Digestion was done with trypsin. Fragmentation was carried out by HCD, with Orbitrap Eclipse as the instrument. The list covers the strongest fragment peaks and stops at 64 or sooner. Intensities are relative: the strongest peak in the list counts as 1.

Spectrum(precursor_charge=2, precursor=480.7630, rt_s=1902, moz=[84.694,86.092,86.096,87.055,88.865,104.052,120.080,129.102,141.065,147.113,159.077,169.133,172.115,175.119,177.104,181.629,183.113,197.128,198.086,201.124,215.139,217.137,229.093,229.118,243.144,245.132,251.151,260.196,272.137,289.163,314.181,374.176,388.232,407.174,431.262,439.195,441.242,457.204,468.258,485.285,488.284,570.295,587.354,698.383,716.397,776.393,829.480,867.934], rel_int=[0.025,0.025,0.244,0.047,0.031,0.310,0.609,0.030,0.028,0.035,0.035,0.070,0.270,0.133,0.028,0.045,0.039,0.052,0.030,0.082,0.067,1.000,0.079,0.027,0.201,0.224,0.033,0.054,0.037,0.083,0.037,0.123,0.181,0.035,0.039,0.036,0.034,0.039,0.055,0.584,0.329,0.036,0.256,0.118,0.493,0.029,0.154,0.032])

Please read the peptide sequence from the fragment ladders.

The 2+ precursor at m/z 480.7630 corresponds to a neutral mass of 959.511 Da.

y ions: C-terminus first, starting mass water plus a proton (19.018):
y1 147.113: +128.095 = K
y2 260.196: +113.083 = L/I
y4 431.262: +171.066 = a mass that would fit G + N
y5 488.284: +57.022 = G
y6 587.354: +99.070 = V
y7 716.397: +129.043 = E
y8 829.480: +113.083 = L/I
The last y ion falls 131.04 short of MH+, which corresponds to M

The b ladder begins at 1.007 (a proton) and is read from the N-terminus:
b2 245.132: +244.125 = a mass that would fit F + P, or L/I + M
b3 374.176: +129.044 = E

Partial sequence: MLEVG[gap 171.066]LK. Leu and Ile weigh the same, so both are written L.

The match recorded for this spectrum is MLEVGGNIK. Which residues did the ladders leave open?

GN weighs 171.064, for the gap of 171.066.
Calculated mass 959.511 Da; observed 959.511 Da.

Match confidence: firm
Peak labels: 86.10 is imm(L/I), 87.06 is imm(N), 104.05 is imm(M), 129.10 is y1-H2O, 147.11 is y1, 201.12 is int. EV-CO, 217.14 is a2, 229.09 is int. GGN, 229.12 is int. EV, 245.13 is b2, 260.20 is y2, 374.18 is b3, 431.26 is y4, 488.28 is y5, 587.35 is y6, 698.38 is y7-H2O, 716.40 is y7, 829.48 is y8